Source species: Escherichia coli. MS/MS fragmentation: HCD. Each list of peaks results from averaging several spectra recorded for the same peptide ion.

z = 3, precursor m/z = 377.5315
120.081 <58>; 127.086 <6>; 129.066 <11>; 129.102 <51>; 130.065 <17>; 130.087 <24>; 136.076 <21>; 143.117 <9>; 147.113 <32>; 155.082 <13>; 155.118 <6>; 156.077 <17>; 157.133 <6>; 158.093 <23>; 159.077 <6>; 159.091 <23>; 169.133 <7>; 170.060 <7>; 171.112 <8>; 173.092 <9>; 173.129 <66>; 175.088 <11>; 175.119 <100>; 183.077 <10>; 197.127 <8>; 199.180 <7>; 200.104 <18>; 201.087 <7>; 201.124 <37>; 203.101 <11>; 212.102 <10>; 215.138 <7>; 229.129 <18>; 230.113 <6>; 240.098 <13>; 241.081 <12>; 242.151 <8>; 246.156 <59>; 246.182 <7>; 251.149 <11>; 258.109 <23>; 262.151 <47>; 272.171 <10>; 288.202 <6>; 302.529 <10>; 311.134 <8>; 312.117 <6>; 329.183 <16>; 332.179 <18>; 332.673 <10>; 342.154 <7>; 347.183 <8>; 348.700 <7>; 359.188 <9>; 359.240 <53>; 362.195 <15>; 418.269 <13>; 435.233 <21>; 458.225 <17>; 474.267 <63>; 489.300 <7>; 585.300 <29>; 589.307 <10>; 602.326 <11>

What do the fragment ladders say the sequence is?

The precursor ion at m/z 377.5315 carries charge 3+, so its neutral mass is 1129.573 Da.

The y series goes from the C-terminus, and its starting value is water plus a proton (19.018):
y1 175.119: +156.101 = R
y2 246.156: +71.037 = A
y3 359.240: +113.084 = L/I
y4 474.267: +115.027 = D
y5 602.326: +128.059 = Q
MH+ exceeds the last y ion by 528.25, corresponding to residues left unassigned

b series, reading in from the N-terminus, initial value a proton (1.007):
b2 201.124: +200.117 = a mass that would fit L/I + S, or T + V
b3 329.183: +128.059 = Q
b4 458.225: +129.042 = E

From b 458.225, y 602.326 and the neutral mass: 71.04 = A

The steps fix <gap 200.117>QEAQDLAR, where a mass stands for residues that they leave open. Mass does not tell L from I, so L stands for either.

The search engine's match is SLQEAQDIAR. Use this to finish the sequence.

SL accounts for the 200.117 gap (calc. 200.116).
Peptide mass: 1129.573 Da (calculated).

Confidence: high, 99%
Matched peaks: 158.093 y1-NH3, 173.092 int. EA-CO, 173.129 a2, 175.119 y1, 183.077 int. EA-H2O, 200.104 int. AQ, 201.087 int. EA, 201.124 b2, 229.129 y2-NH3, 230.113 int. QE-CO, 240.098 int. QE-H2O, 242.151 int. LQ, 246.156 y2, 258.109 int. QE, 329.183 b3, 359.240 y3, 458.225 b4, 474.267 y4, 585.300 y5-NH3, 602.326 y5